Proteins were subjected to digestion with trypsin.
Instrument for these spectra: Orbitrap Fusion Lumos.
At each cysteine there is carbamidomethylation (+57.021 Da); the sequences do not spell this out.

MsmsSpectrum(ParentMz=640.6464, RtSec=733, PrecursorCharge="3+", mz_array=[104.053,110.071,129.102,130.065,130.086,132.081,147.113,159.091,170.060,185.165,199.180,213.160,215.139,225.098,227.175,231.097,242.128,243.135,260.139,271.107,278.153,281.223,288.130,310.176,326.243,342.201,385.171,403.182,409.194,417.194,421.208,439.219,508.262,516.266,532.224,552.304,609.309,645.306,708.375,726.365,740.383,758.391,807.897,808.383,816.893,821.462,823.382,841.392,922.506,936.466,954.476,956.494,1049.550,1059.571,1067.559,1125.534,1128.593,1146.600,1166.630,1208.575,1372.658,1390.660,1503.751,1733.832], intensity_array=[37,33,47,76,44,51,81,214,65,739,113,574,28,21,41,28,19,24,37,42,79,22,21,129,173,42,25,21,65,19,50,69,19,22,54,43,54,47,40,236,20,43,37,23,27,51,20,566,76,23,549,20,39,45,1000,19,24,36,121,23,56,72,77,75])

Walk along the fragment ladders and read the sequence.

Taking the precursor at m/z 640.6464 with its charge of 3+, we get a neutral mass of 1918.917 Da.

y series from the C-terminal end, starting value H2O + H+ (19.018):
y1 147.113: +128.095 = K
y2 278.153: +131.040 = M
y3 409.194: +131.041 = M
y4 508.262: +99.068 = V
y5 609.309: +101.047 = T
y6 708.375: +99.066 = V
y7 821.462: +113.087 = L/I
y8 922.506: +101.044 = T
y9 1059.571: +137.065 = H
y10 1146.600: +87.029 = S
y12 1390.660: +244.060 = a gap consistent with D + E
y13 1503.751: +113.091 = L/I
y15 1733.832: +230.081 = a gap consistent with E + T
What remains between the final y ion and the whole peptide (MH+)? 186.09 = W

That gives W[230.081]L[244.060]SHTLVTVMMK; these steps do not settle the rest. L stands for leucine or isoleucine, which have the same mass.

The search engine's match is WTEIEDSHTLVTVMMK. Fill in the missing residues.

230.081 Da is TE, whose residues add up to 230.090.
244.060 Da is ED, whose residues add up to 244.070.
Calculated mass 1918.917 Da; observed 1918.917 Da.

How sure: secure, 99%
Interpreted peaks: 147.113: y1 | 278.153: y2 | 409.194: y3 | 508.262: y4 | 609.309: y5 | 708.375: y6 | 821.462: y7 | 922.506: y8 | 1059.571: y9 | 1146.600: y10 | 1390.660: y12 | 1503.751: y13 | 816.893: y14++ | 1733.832: y15 | 288.130: b2 | 129.102: y1-H2O | 130.086: y1-NH3 | 1128.593: y10-H2O | 1372.658: y12-H2O | 807.897: y14-H2O++ | 808.383: y14-NH3++ | 260.139: a2 | 104.053: imm. M | 110.071: imm. H | 159.091: imm. W